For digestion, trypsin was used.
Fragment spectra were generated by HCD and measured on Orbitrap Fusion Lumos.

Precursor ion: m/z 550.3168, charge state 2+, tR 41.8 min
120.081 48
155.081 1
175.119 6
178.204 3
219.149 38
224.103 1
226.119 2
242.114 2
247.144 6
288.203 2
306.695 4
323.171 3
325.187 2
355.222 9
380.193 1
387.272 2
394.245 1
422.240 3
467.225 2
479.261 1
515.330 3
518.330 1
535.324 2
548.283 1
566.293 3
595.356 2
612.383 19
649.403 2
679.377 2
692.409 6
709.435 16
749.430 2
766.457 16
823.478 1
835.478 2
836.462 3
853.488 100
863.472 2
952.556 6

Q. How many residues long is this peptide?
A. Residue count: 10.

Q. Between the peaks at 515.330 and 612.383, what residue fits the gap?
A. The spacing of 97.053 matches proline (P), whose residue mass is 97.053.

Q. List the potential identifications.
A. FVSGPPQVIR
Confidence in the match: 99%

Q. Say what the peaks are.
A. 175.119 [y1] | 288.203 [y2] | 387.272 [y3] | 515.330 [y4] | 612.383 [y5] | 306.695 [y5++] | 709.435 [y6] | 355.222 [y6++] | 766.457 [y7] | 853.488 [y8] | 952.556 [y9] | 247.144 [b2] | 595.356 [y5-NH3] | 692.409 [y6-NH3] | 749.430 [y7-NH3] | 835.478 [y8-H2O] | 836.462 [y8-NH3] | 219.149 [a2] | 155.081 [internal GP] | 224.103 [internal SGP-H2O] | 226.119 [internal PQ] | 242.114 [internal SGP] | 323.171 [internal PPQ] | 325.187 [internal PQV] | 380.193 [internal GPPQ] | 422.240 [internal PPQV] | 535.324 [internal PPQVI] | 120.081 [imm. F]

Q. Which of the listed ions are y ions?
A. y1, y2, y3, y4, y5, y6, y7, y8 and y9.

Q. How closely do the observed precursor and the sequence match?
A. Computed m/z 550.3166, giving +0.4 ppm error.